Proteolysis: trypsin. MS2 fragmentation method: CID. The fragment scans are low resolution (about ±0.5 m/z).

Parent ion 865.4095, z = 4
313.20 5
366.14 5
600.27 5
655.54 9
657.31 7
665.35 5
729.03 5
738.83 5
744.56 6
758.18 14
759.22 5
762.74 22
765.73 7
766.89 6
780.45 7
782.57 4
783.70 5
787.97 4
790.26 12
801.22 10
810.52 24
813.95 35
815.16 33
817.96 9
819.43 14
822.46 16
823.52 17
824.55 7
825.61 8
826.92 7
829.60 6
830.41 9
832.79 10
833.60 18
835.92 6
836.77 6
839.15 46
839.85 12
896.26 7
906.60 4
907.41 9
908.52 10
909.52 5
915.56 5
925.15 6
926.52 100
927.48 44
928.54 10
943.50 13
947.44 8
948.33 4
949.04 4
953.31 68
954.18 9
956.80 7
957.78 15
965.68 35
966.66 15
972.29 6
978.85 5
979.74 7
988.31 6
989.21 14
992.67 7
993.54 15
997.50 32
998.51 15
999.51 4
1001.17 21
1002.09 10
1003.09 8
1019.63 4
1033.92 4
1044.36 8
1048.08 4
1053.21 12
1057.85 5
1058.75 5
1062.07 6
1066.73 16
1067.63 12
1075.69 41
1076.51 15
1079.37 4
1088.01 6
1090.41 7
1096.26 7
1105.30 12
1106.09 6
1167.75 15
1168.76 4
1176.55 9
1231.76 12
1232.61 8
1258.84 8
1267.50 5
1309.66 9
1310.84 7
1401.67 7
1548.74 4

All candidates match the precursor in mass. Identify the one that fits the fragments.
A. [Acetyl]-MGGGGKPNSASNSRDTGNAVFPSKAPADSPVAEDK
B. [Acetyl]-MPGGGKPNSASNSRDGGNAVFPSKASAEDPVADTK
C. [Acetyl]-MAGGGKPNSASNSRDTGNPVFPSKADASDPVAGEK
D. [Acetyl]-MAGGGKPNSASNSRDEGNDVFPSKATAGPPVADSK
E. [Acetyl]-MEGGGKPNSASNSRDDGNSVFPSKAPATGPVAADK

Option: E; peptide: [Acetyl]-MEGGGKPNSASNSRDDGNSVFPSKAPATGPVAADK.

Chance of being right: 0.98
Explained peaks:
y6 600.27
y7 657.31
y8 758.18
y9 829.60
y10 926.52
y11 997.50
y14 1309.66
y14++ 655.54
y19++ 907.41
y24+++ 801.22
y25+++ 830.41
y33+++ 1053.21
b16++ 823.52
b21++ 1075.69
b23++ 1167.75
b24++ 1231.76
b28++ 1401.67
b19-H2O++ or a10 943.50
y29+++ or b10-H2O 953.31
b33+++ or b21-H2O++ 1066.73
y8 13C 759.22
y10 13C 927.48
y11 13C 998.51
y14 13C 1310.84